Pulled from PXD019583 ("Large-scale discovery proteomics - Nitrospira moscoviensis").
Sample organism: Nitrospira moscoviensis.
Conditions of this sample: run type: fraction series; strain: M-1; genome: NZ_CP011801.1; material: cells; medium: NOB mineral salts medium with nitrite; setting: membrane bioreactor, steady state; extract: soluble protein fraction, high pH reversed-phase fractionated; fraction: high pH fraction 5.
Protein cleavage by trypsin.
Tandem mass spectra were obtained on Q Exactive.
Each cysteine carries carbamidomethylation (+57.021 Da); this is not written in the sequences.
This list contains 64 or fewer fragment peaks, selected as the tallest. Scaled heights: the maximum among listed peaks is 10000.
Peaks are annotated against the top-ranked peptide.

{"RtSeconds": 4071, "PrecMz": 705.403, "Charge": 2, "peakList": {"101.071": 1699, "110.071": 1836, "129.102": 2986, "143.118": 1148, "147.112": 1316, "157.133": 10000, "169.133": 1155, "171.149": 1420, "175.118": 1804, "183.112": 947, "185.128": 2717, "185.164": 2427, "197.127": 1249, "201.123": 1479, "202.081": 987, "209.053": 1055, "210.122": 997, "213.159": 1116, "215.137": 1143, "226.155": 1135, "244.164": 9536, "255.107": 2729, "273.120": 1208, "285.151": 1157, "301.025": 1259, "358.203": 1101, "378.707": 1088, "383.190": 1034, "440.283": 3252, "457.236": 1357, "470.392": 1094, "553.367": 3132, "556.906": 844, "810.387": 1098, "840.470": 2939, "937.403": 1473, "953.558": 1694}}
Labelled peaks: a2 at 157.133; y2 at 244.164; y4 at 440.283; y5 at 553.367; y1-H2O at 129.102; y8 at 840.470; b2 at 185.128; y9 at 953.558; b6 at 457.236; y1 at 147.112; internal PV at 197.127; internal PV-CO at 169.133; internal LT at 215.137; y2-H2O at 226.155; internal GGS at 202.081
Best candidate: ALGGSALTADLPVPK
Confidence in the match: 99%
Mods: none
Formula: C63H108N16O20
Calculated mass: 1408.7926 Da
Intensity explained: 60%
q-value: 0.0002
From protein: 7-cyano-7-deazaguanine synthase (queC, A0A0K2G9F9)
Residues whose order the peaks leave open: A1-L2, G3-A6, T8-D10, P12-V13